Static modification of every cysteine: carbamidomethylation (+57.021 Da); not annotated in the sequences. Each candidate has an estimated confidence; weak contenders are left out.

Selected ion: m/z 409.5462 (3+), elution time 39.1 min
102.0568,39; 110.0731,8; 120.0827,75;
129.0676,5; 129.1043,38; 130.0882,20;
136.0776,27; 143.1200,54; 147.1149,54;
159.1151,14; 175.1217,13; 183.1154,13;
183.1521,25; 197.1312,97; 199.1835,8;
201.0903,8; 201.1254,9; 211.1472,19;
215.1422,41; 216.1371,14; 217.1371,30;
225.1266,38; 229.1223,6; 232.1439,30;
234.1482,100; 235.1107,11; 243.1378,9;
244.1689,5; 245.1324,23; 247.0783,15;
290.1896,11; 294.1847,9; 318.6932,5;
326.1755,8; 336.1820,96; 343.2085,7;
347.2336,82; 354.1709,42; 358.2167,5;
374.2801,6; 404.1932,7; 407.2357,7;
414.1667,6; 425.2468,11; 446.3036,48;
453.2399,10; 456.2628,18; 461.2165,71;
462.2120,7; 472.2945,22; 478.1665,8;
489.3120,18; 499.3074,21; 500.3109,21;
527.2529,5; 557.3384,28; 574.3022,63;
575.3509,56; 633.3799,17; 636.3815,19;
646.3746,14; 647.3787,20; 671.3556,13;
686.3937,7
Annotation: 120.08 [imm. F] | 147.11 [y1] | 102.06 [imm. E] | 129.10 [y1-H2O] | 130.09 [y1-NH3] | 636.38 [y5] | 489.31 [y4] | 478.17 [b4] | 374.28 [y3] | 414.17 [b4-CH4SO] | 318.69 [y5^2] | 527.25 [b5-CH4SO]
Possible sequences:
* M(ox)SENIFDKVK | fairly high, 90%
PTMs: oxidation on M1 | Elemental formula: C53H87N13O18S | Theoretical neutral mass: 1225.6013 Da | Precursor error: +12.6 ppm | Backbone bonds with an ion: 5 of 9 | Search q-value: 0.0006 | Protein: Acyl carrier protein (acpA, A0A1D2KVW7) | Location: 1-10 | Taxon: Brochothrix thermosphacta | Order not shown by the fragments: M1-N4, K8-V9

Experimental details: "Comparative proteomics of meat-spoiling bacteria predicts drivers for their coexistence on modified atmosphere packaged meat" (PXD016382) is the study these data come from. The sample: material: bacterial cells; medium: meat simulation medium; time: exponential growth phase. Proteolytic enzyme: trypsin. Instrument = Q Exactive HF-X; fragmentation = HCD.